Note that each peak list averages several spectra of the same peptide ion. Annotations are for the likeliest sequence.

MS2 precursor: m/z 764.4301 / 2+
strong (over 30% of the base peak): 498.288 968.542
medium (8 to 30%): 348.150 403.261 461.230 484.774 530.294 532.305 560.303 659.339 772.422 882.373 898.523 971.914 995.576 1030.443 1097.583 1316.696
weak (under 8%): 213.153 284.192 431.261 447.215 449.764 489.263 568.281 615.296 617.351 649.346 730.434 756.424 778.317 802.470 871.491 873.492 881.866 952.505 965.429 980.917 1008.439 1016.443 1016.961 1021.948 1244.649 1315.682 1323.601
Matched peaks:
y4: 530.294
y5: 659.339
y6: 772.422
y7: 871.491
y8: 968.542
y8^2+: 484.774
y9: 1097.583
y10: 1244.649
y11: 1315.682
b3: 284.192
b4: 431.261
b5: 560.303
b7: 756.424
y11-H2O^2+: 649.346
a4: 403.261
a5: 532.305
internal AFE: 348.150
internal LAFE: 461.230
y11 13C: 1316.696
Sequence: VLAFEPVLENLQR (prob. 99%)
Modified residues: none | Elemental formula: C70H114N18O20 | Explained intensity: 58% | Backbone bonds with an ion: 8 of 12

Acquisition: Sample origin: Zea mays. Fragmentation was done with CID.